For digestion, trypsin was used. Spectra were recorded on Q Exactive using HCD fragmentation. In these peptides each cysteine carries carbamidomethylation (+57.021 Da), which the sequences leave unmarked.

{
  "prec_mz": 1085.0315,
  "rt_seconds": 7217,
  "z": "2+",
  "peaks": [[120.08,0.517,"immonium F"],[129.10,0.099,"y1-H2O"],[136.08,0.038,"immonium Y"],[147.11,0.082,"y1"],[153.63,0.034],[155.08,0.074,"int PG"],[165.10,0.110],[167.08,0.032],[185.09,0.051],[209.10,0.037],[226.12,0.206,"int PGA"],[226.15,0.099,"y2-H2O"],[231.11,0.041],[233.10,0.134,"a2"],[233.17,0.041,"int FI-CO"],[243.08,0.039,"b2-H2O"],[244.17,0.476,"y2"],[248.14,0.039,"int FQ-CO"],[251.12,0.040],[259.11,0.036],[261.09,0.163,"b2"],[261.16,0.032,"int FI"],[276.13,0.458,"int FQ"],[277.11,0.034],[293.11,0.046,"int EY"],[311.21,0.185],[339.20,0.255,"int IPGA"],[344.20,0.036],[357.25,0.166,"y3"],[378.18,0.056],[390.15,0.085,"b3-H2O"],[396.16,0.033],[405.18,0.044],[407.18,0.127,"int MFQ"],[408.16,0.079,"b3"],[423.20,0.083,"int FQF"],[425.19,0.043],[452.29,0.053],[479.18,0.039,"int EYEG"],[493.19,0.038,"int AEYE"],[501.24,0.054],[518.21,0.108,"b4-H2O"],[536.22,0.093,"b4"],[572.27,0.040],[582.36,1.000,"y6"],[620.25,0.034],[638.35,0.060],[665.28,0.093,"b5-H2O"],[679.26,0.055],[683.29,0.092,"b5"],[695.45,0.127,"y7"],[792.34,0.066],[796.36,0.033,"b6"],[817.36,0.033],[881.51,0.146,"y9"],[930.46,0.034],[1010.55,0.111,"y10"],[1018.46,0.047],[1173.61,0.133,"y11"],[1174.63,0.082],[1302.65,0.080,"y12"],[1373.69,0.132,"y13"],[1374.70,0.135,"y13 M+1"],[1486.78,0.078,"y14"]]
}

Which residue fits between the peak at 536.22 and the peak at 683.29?
Gap of 147.07 observed, consistent with residue mass 147.07 for phenylalanine (F).

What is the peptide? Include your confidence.
EMFQFIAEYEGEIPGALPK, probability 0.99

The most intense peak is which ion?
The peak at m/z 582.36 is assigned to y6, which represents the last 6 residues (PGALPK), charge 1+.